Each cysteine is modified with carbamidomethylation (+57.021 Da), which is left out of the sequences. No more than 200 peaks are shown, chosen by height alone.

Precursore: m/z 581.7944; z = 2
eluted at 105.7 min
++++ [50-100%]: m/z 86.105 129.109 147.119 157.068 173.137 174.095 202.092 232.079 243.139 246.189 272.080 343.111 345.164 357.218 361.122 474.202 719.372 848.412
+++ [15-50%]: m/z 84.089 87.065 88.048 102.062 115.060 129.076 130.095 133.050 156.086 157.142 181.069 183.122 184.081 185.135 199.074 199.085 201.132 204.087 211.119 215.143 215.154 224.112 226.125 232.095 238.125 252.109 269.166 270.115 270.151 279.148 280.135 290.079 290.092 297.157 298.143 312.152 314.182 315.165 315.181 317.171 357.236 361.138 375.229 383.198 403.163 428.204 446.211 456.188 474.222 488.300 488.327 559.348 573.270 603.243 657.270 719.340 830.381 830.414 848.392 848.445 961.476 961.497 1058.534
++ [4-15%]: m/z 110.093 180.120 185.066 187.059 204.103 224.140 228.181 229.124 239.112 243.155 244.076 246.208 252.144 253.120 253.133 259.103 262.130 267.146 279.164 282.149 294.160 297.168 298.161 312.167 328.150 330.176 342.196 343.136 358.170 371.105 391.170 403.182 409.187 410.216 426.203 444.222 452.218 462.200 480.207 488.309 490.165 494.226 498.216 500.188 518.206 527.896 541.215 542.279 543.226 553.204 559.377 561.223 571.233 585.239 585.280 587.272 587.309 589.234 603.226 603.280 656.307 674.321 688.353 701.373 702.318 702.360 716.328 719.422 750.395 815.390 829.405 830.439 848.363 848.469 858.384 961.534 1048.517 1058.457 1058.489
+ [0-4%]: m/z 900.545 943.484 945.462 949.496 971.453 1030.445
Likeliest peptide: NSLECAIEVK
Chance of being right: 99%
Calculated monoisotopic mass: 1161.5700 Da; Matched intensity: 14%; Bond coverage: 6 of 9; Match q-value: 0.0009; Source protein: Isoleucine--tRNA ligase (ileS, P56456); Measured neutral mass: 1161.574 Da; Order not fixed by the main ion series: I7-K10
Marked peaks: 297.16 (b3-18); 298.14 (b3-17); 298.16 (b3-18 iso1); 315.17 (b3); 357.22 (y3-18); 426.20 (b4-18); 488.30 (y4); 559.35 (y5); 573.27 (parent-17(2+)); 657.27 (b6-18); 701.37 (y6-18); 719.37 (y6); 830.41 (y7-18); 848.41 (y7); 943.48 (y8-18); 961.50 (y8); 1048.52 (y9)

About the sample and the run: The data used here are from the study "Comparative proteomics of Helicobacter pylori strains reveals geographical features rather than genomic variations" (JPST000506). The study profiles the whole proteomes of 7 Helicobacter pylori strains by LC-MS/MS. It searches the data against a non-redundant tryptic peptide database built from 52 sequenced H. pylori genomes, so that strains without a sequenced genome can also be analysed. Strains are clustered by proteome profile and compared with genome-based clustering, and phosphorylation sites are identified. Sample details: organism: Helicobacter pylori. Digested with trypsin.